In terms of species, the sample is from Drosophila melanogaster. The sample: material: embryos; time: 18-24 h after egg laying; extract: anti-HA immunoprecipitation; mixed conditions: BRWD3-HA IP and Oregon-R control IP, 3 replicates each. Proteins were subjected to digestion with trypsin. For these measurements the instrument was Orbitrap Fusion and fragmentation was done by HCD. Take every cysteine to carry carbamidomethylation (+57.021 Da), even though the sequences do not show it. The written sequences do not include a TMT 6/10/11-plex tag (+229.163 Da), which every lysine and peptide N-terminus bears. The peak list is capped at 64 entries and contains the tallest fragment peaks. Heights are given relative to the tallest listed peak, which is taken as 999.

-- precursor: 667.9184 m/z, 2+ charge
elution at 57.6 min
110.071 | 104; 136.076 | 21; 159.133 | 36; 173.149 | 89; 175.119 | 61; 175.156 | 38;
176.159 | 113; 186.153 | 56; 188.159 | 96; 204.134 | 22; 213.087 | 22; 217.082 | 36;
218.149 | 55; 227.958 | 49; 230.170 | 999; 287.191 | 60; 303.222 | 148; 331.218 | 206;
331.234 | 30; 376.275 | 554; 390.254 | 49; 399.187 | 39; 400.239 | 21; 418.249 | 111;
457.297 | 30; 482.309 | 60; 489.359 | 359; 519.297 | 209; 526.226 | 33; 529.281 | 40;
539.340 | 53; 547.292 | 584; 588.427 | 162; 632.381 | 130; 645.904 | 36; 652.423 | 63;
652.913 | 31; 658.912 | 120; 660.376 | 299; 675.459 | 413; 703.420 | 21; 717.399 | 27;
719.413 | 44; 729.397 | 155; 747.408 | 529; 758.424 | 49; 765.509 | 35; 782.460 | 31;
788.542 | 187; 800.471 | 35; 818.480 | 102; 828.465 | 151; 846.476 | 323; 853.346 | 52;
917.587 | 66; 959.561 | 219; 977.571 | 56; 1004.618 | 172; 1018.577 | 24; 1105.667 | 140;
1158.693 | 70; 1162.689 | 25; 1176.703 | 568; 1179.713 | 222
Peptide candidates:
  TSEISVLK	99%
Formula: C54[13C]8H109N11[15N]2O18; Monoisotopic mass: 1333.8223 Da; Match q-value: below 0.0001; Observed mass: 1333.822 Da; Order not shown by the fragments: none
Assigned peaks: 230.170 -> tag ion, 547.292 -> b3, 376.275 -> y1, 747.408 -> b5, 675.459 -> y4, 489.359 -> y2, 846.476 -> b6, 660.376 -> b4, 959.561 -> b7, 519.297 -> a3, 331.218 -> b1, 788.542 -> y5, 1004.618 -> y7, 588.427 -> y3, 729.397 -> b5-H2O, 828.465 -> b6-H2O, 303.222 -> a1, 632.381 -> a4, 658.912 -> prec-H2O²⁺, 418.249 -> b2, 818.480 -> a6, 917.587 -> y6, 390.254 -> a2, 719.413 -> a5, 529.281 -> b3-H2O, 217.082 -> int(SE), 400.239 -> b2-H2O